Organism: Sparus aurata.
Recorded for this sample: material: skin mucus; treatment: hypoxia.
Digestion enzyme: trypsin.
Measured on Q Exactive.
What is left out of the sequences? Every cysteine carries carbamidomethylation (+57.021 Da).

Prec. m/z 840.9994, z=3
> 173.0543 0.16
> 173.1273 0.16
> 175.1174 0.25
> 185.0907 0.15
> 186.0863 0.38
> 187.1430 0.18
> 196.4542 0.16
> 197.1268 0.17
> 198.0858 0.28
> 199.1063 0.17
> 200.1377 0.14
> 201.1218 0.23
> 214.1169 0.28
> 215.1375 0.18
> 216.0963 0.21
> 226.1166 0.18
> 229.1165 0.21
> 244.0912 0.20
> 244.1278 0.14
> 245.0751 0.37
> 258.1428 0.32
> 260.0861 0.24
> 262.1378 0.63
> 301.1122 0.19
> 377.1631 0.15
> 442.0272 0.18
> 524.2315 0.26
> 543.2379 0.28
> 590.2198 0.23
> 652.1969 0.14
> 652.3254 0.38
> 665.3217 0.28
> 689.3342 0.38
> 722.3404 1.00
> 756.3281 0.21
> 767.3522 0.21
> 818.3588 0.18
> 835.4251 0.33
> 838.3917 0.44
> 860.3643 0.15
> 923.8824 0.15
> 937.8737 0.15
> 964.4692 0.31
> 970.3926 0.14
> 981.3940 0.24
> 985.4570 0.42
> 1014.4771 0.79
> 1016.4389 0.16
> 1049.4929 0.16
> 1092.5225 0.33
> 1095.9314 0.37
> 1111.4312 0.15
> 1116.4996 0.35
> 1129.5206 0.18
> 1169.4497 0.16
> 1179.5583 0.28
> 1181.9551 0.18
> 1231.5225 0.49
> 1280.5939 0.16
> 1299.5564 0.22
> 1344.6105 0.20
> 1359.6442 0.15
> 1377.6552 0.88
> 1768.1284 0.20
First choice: ASGDGGDDEEDELDMFADKFDDK
Confidence: almost certain
Runners-up: -
Chemical formula: C103H149N25O47S
Calculated mass: 2519.9758 Da
Protein's organism: Sparus aurata
Observed mass: 2519.976 Da
Order not shown by the fragments: A1-S2, G5-D7, E9-E12, D22-K23
Marked peaks:
> 173.0543 0.16 (n/a)
> 173.1273 0.16 (n/a)
> 175.1174 0.25 (n/a)
> 185.0907 0.15 (n/a)
> 186.0863 0.38 (n/a)
> 187.1430 0.18 (n/a)
> 196.4542 0.16 (n/a)
> 197.1268 0.17 (n/a)
> 198.0858 0.28 (b3-18)
> 199.1063 0.17 (n/a)
> 200.1377 0.14 (n/a)
> 201.1218 0.23 (n/a)
> 214.1169 0.28 (n/a)
> 215.1375 0.18 (n/a)
> 216.0963 0.21 (b3)
> 226.1166 0.18 (n/a)
> 229.1165 0.21 (n/a)
> 244.0912 0.20 (n/a)
> 244.1278 0.14 (y2-18)
> 245.0751 0.37 (n/a)
> 258.1428 0.32 (n/a)
> 260.0861 0.24 (internal SGD)
> 262.1378 0.63 (y2)
> 301.1122 0.19 (n/a)
> 377.1631 0.15 (y3)
> 442.0272 0.18 (n/a)
> 524.2315 0.26 (y4)
> 543.2379 0.28 (n/a)
> 590.2198 0.23 (n/a)
> 652.1969 0.14 (n/a)
> 652.3254 0.38 (y5)
> 665.3217 0.28 (n/a)
> 689.3342 0.38 (n/a)
> 722.3404 1.00 (n/a)
> 756.3281 0.21 (n/a)
> 767.3522 0.21 (y6)
> 818.3588 0.18 (n/a)
> 835.4251 0.33 (n/a)
> 838.3917 0.44 (y7)
> 860.3643 0.15 (n/a)
> 923.8824 0.15 (y15^2+)
> 937.8737 0.15 (n/a)
> 964.4692 0.31 (n/a)
> 970.3926 0.14 (n/a)
> 981.3940 0.24 (y16^2+)
> 985.4570 0.42 (y8)
> 1014.4771 0.79 (n/a)
> 1016.4389 0.16 (n/a)
> 1049.4929 0.16 (n/a)
> 1092.5225 0.33 (n/a)
> 1095.9314 0.37 (y19^2+)
> 1111.4312 0.15 (n/a)
> 1116.4996 0.35 (y9)
> 1129.5206 0.18 (n/a)
> 1169.4497 0.16 (n/a)
> 1179.5583 0.28 (n/a)
> 1181.9551 0.18 (y21^2+)
> 1231.5225 0.49 (y10)
> 1280.5939 0.16 (n/a)
> 1299.5564 0.22 (n/a)
> 1344.6105 0.20 (y11)
> 1359.6442 0.15 (n/a)
> 1377.6552 0.88 (n/a)
> 1768.1284 0.20 (n/a)